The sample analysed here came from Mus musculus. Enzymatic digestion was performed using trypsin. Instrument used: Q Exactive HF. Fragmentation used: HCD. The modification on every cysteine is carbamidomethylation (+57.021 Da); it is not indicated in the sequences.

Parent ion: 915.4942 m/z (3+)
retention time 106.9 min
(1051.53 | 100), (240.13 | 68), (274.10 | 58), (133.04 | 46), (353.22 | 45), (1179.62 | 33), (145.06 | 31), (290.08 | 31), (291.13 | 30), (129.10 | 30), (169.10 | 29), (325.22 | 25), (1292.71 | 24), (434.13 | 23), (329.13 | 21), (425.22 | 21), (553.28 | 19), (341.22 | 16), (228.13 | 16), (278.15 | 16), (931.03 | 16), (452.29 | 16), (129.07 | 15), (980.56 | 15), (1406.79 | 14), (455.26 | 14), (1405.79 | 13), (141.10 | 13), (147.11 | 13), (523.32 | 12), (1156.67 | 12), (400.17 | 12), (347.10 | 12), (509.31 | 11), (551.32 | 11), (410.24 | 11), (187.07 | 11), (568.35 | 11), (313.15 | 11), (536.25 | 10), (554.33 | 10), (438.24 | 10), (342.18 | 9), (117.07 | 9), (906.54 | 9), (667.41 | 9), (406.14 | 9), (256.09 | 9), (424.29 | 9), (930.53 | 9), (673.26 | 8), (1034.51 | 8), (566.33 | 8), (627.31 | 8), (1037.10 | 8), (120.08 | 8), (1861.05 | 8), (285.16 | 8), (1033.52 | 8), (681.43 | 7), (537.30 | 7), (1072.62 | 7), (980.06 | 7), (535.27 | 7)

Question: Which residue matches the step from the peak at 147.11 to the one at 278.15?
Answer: Here the gap is 131.04, a match for methionine (M) with its residue mass of 131.04.

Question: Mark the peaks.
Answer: 147.11 (y1), 278.15 (y2), 425.22 (y3), 553.28 (y4), 1051.53 (y9), 1179.62 (y10), 1292.71 (y11), 1405.79 (y12), 930.53 (y17++), 980.06 (y18++), 145.06 (b2), 274.10 (b3), 434.13 (b4), 673.26 (b7), 129.10 (y1-H2O), 535.27 (y4-H2O), 536.25 (y4-NH3), 1033.52 (y9-H2O), 256.09 (b3-H2O), 117.07 (a2), 406.14 (a4), 228.13 (GGI internal), 240.13 (PAA internal), 285.16 (GIN internal), 313.15 (PNT internal), 329.13 (CPA internal), 341.22 (INL internal), 342.18 (GGIN internal), 347.10 (GEC internal), 353.22 (PAAL internal), 400.17 (CPAA internal), 452.29 (PAALV internal), 509.31 (PAALVG internal), 627.31 (PNTSVQ internal), 120.08 (immonium F), 133.04 (immonium C(cam)), 931.03 (y17++ 13C), 980.56 (y18++ 13C), 1034.51 (y9-H2O 13C), 1406.79 (y12 13C)

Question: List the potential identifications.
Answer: SGECPAALVGGINLLLKPNTSVQFMK
Certainty: high

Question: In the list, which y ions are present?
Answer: y1, y2, y3, y4, y9, y10, y11, y12, y17 and y18.

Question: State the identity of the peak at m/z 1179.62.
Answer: The peak at m/z 1179.62 comes from y10, that is, the last 10 residues (KPNTSVQFMK), charge 1+.

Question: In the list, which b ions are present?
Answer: b2, b3, b4 and b7.